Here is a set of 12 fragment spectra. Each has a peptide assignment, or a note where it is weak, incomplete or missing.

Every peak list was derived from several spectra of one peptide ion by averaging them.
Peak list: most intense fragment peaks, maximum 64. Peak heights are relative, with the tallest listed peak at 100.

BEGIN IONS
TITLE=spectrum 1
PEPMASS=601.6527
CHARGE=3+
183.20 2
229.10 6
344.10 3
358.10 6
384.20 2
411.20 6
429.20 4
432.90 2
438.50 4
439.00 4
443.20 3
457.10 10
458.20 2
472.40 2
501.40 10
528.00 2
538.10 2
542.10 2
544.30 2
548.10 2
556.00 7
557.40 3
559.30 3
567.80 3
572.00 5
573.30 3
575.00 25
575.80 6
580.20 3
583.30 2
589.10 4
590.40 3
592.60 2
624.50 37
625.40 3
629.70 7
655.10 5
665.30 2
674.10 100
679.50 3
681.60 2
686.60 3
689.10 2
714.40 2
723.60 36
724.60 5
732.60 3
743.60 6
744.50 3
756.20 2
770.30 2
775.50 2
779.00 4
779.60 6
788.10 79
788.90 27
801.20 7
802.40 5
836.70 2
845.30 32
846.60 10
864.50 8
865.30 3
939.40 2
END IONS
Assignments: b2 229.10, b3 358.10, y8^2+ 432.90, b4 457.10, b4 M+1 458.20, y9^2+ 501.40, y10^2+ 575.00, y11^2+ 624.50, y12^2+ 674.10, y13^2+ 723.60, y14^2+ 788.10, y15^2+ 845.30, y8 864.50, b8 939.40
Suggested sequence: IDEVVVFHPLGEQHIA, 0.99
Mods: none; Share of listed intensity explained: 64%; Protein match: Chaperone protein ClpB (clpB, P63284)

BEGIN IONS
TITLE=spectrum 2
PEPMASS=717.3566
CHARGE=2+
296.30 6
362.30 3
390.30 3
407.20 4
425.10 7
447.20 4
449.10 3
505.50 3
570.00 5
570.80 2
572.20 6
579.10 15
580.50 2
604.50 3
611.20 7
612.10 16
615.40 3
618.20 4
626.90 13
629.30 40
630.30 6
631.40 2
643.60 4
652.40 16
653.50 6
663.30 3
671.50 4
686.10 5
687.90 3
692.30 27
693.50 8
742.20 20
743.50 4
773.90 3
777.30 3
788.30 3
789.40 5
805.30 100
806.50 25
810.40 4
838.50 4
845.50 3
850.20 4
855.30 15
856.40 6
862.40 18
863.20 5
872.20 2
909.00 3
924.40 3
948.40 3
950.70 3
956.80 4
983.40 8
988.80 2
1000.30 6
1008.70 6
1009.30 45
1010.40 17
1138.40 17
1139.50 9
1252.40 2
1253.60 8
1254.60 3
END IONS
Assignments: y3 425.10, y4 572.20, b5 579.10, y5-18 611.20, y5-17 612.10, b11^2+ 626.90, y5 629.30, y5 M+1 630.30, b6 692.30, y6 742.20, b7-17 788.30, b7 805.30, b8-17 845.50, y7 855.30, y7 M+1 856.40, b8 862.40, y8 983.40, b9 1009.30, b9 M+1 1010.40, b10 1138.40, b10 M+1 1139.50, b11 1252.40
Suggested sequence: HELAQLLGFENY, 0.99
Mods: none; Share of listed intensity explained: 67%; Protein match: Oligopeptidase A (prlC, P27298)

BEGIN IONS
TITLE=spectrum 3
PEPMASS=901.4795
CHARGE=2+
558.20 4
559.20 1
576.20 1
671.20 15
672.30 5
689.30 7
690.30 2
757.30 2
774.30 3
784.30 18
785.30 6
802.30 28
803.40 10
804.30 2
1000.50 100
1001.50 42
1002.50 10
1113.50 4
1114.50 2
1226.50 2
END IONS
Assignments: b5-18 558.20, b5 576.20, b6-18 671.20, b6 689.30, b6 M+1 690.30, a7 774.30, b7-18 784.30, b7-18 M+1 785.30, b7 802.30, b7 M+1 803.40, y9 1000.50, y9 M+1 1001.50, y10 1113.50, y10 M+1 1114.50
Suggested sequence: LSFDILIPPDQIM[Oxidation]GAR, 0.60

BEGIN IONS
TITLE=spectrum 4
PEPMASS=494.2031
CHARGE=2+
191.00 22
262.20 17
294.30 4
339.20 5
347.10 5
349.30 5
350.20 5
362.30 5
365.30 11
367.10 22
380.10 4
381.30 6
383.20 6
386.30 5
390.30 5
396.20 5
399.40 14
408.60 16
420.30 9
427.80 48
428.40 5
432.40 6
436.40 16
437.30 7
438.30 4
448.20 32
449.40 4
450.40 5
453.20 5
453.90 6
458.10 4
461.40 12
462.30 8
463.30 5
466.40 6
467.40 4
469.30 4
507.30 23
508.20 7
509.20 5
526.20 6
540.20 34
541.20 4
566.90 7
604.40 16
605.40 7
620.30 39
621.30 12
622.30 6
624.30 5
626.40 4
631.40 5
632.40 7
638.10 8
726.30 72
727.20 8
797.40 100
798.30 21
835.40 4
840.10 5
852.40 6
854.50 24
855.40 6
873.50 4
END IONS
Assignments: y2 191.00, y3 262.20, b6^2+ 399.40, b7^2+ 427.80, y4 448.20, y4 M+1 449.40, b4 540.20, b4 M+1 541.20, b5 726.30, b5 M+1 727.20, b6 797.40, b6 M+1 798.30, b7 854.50, b7 M+1 855.40
Suggested sequence: HC[Carbamidomethyl]EIWAGD, 0.95
Mods: carbamidomethylation on C2; Share of listed intensity explained: 51%; Protein match: Putative glutamate--cysteine ligase 2 (ybdK, P77213)

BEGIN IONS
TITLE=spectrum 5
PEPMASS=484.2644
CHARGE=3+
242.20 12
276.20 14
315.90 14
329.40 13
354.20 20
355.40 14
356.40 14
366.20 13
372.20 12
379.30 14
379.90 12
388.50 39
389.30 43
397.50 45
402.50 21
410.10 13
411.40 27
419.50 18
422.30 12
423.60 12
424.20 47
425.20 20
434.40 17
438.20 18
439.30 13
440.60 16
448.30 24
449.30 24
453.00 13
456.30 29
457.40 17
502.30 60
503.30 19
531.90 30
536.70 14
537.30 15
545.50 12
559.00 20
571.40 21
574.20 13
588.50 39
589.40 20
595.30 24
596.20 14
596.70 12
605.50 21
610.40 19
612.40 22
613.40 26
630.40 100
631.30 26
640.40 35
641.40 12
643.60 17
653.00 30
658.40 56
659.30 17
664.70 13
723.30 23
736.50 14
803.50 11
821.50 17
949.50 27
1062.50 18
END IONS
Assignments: b2 242.20, y2 276.20, y5^2+ 315.90, y3-17 372.20, y3 389.30, y6^2+ 397.50, b7^2+ 411.40, b4 456.30, y4 502.30, y4 M+1 503.30, b9^2+ 531.90, b5 571.40, b10^2+ 588.50, y10^2+ 605.50, y5-18 612.40, y5-17 613.40, y5 630.40, y5 M+1 631.30, b6-18 640.40, b6-18 M+1 641.40, b11^2+ 653.00, b6 658.40, b6 M+1 659.30, b7 821.50, b8 949.50, b9 1062.50
Suggested sequence: LQLTDSYQLLEK, 0.99
Mods: none; Share of listed intensity explained: 54%; Protein match: Glucose-1-phosphatase (agp, P19926)

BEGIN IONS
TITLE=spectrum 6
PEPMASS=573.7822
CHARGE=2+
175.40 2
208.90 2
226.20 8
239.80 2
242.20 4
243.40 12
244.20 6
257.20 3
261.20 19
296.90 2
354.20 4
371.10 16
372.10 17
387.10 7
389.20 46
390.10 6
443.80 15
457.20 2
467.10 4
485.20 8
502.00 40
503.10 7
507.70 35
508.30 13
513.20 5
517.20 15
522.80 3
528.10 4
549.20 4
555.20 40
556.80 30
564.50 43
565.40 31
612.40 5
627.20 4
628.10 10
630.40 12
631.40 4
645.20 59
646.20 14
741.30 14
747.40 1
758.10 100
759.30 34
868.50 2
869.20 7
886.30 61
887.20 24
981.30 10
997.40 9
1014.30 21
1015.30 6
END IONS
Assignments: b2 242.20, y2 261.20, b3-18 or y3-18 371.10, b3-17 or y3-17 372.10, y3 or b3 389.20, y4-17 485.20, y4 502.00, y4 M+1 503.10, b4 517.20, parent-18^2+ 564.50, b5-18 627.20, b5-17 628.10, y5 630.40, y5 M+1 631.40, b5 645.20, b5 M+1 646.20, b6-17 or y6-17 741.30, y6 758.10, b7-18 868.50, b7-17 869.20, b7 886.30, b7 M+1 887.20, b8-17 997.40, b8 1014.30, b8 M+1 1015.30
Suggested sequence: LQM[Oxidation]QQLQQN, 0.99
Mods: oxidation on M3; Share of listed intensity explained: 66%; Protein match: Peptidoglycan-associated lipoprotein (pal, P0A912)

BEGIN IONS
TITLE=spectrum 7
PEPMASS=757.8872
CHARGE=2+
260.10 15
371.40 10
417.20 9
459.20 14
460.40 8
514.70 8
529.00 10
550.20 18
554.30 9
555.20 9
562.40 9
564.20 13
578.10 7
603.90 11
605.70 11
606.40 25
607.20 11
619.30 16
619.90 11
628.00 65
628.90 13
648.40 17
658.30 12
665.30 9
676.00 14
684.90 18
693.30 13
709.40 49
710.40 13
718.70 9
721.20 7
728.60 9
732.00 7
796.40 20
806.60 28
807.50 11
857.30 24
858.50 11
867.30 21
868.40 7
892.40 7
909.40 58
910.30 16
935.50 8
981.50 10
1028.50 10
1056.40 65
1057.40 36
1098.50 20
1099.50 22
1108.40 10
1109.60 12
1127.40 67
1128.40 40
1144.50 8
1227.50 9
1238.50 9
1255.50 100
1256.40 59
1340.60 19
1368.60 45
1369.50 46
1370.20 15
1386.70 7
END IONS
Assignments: y2 260.10, b3 417.20, y4 459.20, b9^2+ 564.20, y5 606.40, y10^2+ 628.00, b11^2+ 684.90, b5 709.40, b5 M+1 710.40, b6 796.40, b7-17 892.40, b7 909.40, b7 M+1 910.30, y8 935.50, b8 1056.40, b8 M+1 1057.40, y9 1098.50, a9 1099.50, b9 1127.40, b9 M+1 1128.40, a10 1227.50, b10-17 1238.50, b10 1255.50, b10 M+1 1256.40, a11 1340.60, b11 1368.60, b11 M+1 1369.50
Suggested sequence: MERYESLFAQLK, 0.99
Mods: none; Share of listed intensity explained: 67%; Protein match: Tryptophan synthase alpha chain (trpA, P0A877)

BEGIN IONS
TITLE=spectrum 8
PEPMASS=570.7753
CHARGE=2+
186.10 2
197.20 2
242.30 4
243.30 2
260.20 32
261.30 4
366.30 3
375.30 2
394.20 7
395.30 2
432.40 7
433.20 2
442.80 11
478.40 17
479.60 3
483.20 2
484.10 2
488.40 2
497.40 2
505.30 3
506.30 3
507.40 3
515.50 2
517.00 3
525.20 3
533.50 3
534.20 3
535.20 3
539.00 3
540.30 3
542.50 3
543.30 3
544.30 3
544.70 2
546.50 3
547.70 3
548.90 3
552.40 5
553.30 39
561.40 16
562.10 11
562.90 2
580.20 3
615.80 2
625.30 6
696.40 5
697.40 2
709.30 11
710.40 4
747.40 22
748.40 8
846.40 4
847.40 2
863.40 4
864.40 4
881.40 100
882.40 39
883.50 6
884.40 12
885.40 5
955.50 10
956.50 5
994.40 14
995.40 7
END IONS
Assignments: b2 186.10, y2-18 242.30, y2 260.20, a4 366.30, y3 375.30, b4 394.20, b4 M+1 395.30, y4 432.40, y4 M+1 433.20, y7^2+ 442.80, y8^2+ 478.40, y5-18 543.30, y5 561.40, parent-18^2+ 562.10, b5 580.20, b6 709.30, b6 M+1 710.40, y6 747.40, y6 M+1 748.40, b8-18 863.40, b8-17 864.40, b8 881.40, b8 M+1 882.40, y7 884.40, y7 M+1 885.40, y8 955.50, y8 M+1 956.50, b9 994.40, b9 M+1 995.40
Suggested sequence: GQAHWEGDIK, 0.99
Mods: none; Share of listed intensity explained: 72%; Protein match: Peroxiredoxin OsmC (osmC, P0C0L2)

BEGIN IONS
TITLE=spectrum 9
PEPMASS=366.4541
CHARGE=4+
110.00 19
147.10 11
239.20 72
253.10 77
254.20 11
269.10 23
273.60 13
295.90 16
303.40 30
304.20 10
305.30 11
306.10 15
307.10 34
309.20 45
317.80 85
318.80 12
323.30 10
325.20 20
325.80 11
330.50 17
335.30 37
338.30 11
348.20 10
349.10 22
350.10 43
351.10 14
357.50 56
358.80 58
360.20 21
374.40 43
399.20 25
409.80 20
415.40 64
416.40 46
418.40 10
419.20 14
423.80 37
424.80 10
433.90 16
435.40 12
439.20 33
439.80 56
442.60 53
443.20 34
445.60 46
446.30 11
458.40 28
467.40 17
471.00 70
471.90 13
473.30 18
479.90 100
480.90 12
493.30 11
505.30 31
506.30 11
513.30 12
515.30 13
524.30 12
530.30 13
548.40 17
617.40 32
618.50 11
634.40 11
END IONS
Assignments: y1 147.10, b2 269.10, y2 303.40, b5^2+ 317.80, y6^2+ 358.80, b6^2+ 374.40, y7^2+ 415.40, b7^2+ 423.80, b11^3+ 439.80, b8^2+ 467.40, y8^2+ 479.90, b4 505.30, b4 M+1 506.30, b9^2+ 524.30, y4 530.30, y9^2+ 548.40, y5 617.40, y5 M+1 618.50, b5 634.40
Suggested sequence: HMVHELVSNLRK, 0.99
Mods: none; Share of listed intensity explained: 37%; Protein match: Triosephosphate isomerase (tpiA, P0A858)

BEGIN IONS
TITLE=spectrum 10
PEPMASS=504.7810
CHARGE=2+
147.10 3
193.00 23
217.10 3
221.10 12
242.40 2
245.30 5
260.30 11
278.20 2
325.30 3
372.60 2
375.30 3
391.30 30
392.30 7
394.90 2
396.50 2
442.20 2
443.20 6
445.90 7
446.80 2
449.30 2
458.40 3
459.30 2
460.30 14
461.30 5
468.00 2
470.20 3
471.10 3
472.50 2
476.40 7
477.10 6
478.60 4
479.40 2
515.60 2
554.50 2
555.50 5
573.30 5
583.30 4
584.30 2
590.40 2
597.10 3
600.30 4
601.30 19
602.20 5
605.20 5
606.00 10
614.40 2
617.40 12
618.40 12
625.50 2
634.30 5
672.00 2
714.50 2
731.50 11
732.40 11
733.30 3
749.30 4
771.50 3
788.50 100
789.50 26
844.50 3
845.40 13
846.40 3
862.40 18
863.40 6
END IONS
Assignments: y1 147.10, a2 193.00, b2 221.10, y2 260.30, b3 278.20, y3 391.30, y7^2+ 394.90, y8^2+ 476.40, a6 590.40, b6-17 601.30, b6-17 M+1 602.20, y5 617.40, b6 618.40, y6 731.50, y7-17 771.50, y7 788.50, y7 M+1 789.50, b8-18 844.50, b8-17 845.40, b8-17 M+1 846.40, b8 862.40, b8 M+1 863.40
Suggested sequence: GYGNLIMIK, 0.99
Mods: none; Share of listed intensity explained: 67%; Protein match: Uncharacterized lipoprotein YgeR (ygeR, Q46798)

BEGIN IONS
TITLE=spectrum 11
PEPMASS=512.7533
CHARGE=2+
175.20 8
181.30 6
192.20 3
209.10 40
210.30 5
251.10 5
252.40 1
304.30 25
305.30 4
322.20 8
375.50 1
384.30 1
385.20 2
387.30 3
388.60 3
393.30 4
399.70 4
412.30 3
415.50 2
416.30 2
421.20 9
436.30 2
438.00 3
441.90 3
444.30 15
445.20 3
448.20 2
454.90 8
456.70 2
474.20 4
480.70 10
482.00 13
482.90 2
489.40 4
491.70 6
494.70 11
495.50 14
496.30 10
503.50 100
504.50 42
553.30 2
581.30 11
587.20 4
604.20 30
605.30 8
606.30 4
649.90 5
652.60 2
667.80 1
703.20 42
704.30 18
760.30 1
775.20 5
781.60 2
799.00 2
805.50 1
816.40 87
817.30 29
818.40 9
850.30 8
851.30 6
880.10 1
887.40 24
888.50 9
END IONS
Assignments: y1 175.20, b2 209.10, b3-18 304.30, b3 322.20, y3 387.30, a4 393.30, b4 421.20, y4 or y8^2+ 444.30, parent-18^2+ 503.50, b5 581.30, y5-17 587.20, y5 604.20, y5 M+1 605.30, y6 703.20, y6 M+1 704.30, y7 816.40, y7 M+1 817.30, b8 850.30, y8 887.40, y8 M+1 888.50
Suggested sequence: HALVC[Carbamidomethyl]GPDR, 0.99
Mods: carbamidomethylation on C5; Share of listed intensity explained: 68%; Protein match: Outer membrane lipoprotein Blc (blc, P0A901)

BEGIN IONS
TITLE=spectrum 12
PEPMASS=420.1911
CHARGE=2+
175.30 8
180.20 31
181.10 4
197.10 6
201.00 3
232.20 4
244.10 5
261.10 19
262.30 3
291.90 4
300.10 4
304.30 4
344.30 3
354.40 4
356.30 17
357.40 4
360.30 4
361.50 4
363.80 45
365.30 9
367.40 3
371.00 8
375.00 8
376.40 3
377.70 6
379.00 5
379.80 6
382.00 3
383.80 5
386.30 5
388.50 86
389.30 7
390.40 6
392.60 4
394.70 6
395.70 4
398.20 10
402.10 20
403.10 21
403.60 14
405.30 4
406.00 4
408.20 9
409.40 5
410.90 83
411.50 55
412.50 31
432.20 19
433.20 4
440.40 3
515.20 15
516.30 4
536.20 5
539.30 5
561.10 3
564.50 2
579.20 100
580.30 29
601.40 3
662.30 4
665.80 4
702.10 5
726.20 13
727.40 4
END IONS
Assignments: b2 261.10, y6^2+ 363.80, b3 408.20, parent-18^2+ 410.90, y4 432.20, y4 M+1 433.20, b5 536.20, y5 579.20, y5 M+1 580.30, y6 726.20
Suggested sequence: IM[Oxidation]M[Oxidation]GAER, 0.99
Mods: oxidation on M2 and oxidation on M3; Share of listed intensity explained: 40%; Protein match: ATP-dependent zinc metalloprotease FtsH (ftsH, P0AAI3)

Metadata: Biological source: Escherichia coli. Fragmentation was done with CID. Fragments were measured at unit resolution, so match them within 0.5 m/z.